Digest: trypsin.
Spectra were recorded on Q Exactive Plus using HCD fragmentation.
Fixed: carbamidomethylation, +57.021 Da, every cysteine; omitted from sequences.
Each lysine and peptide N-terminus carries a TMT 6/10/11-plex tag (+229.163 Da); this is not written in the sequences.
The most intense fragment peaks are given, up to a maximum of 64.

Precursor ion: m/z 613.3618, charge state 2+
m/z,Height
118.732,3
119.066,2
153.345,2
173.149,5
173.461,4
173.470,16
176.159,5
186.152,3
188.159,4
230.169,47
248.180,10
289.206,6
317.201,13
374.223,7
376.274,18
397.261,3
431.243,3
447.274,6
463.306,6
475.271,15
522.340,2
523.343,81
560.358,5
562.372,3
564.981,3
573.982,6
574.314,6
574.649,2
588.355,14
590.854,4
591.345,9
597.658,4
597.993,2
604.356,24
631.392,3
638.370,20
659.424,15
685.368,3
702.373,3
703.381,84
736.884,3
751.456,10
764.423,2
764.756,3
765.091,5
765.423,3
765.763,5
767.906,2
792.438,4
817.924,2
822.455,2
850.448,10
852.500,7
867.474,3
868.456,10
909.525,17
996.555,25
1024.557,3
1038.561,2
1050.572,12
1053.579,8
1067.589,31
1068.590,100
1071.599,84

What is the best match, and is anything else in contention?
SGTIDFK
ID confidence: confident

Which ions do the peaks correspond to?
230.17 whole tag, 289.21 a1, 317.20 b1, 374.22 b2, 376.27 y1, 447.27 a3, 475.27 b3, 523.34 y2, 560.36 a4, 588.36 b4, 604.36 precursor-H2O^2, 638.37 y3, 685.37 b5-H2O, 703.38 b5, 751.46 y4, 822.46 a6, 850.45 b6, 852.50 y5, 909.53 y6

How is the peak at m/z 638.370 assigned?
The annotation at m/z 638.370 is y3, which stands for the last 3 residues (DFK), charge 1+.

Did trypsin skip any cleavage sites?
Zero.

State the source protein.
Calcium-binding protein NCS-1 (CTHT_0030160, G0S3P8, Chaetomium thermophilum), residues 79 to 85.

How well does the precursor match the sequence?
From the calculated m/z, 613.3633, an error of -2.4 ppm follows.